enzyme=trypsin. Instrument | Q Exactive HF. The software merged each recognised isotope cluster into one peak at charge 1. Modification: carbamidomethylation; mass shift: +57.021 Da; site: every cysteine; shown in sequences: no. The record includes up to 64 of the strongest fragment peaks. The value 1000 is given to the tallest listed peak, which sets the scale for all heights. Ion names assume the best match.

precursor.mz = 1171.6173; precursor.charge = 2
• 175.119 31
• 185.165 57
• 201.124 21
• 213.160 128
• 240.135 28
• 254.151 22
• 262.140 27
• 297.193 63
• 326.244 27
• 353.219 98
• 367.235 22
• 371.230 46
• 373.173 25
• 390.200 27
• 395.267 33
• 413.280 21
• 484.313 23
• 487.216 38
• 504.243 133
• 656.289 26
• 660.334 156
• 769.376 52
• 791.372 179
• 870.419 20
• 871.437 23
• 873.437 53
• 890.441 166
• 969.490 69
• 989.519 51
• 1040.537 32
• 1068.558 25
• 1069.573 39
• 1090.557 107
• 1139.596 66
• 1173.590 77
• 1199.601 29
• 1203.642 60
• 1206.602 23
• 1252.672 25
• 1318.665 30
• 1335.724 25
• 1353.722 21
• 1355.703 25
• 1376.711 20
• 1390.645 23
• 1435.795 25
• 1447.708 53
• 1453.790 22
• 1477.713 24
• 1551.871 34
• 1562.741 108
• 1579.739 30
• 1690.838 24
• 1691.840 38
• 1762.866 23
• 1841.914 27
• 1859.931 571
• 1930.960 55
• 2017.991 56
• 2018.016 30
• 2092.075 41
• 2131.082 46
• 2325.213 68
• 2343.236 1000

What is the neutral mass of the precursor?
Mass (neutral) 2341.220 Da, computed as (m/z − 1.00728) × 2.

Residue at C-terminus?
K, lysine.

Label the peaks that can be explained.
262.140 (y2), 390.200 (y3), 504.243 (y4), 660.334 (y6), 791.372 (y7), 890.441 (y8), 989.519 (y9), 1090.557 (y10), 1203.642 (y11), 1318.665 (y12), 1447.708 (y13), 1562.741 (y14), 1690.838 (y15), 213.160 (b2), 326.244 (b3), 413.280 (b4), 484.313 (b5), 1139.596 (b11), 1252.672 (b12), 1353.722 (b13), 1551.871 (b15), 373.173 (y3-NH3), 487.216 (y4-NH3), 1841.914 (y17-NH3), 395.267 (b4-H2O), 1335.724 (b13-H2O), 185.165 (a2), 240.135 (APA internal), 297.193 (PAK internal), 656.289 (PAKDED internal), 1691.840 (y15 M+1)

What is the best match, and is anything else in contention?
VLISAPAKDEDITVVMGVNQDK (near certain)

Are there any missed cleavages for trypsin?
1; cleavage was missed after K8.

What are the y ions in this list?
y2, y3, y4, y6, y7, y8, y9, y10, y11, y12, y13, y14 and y15.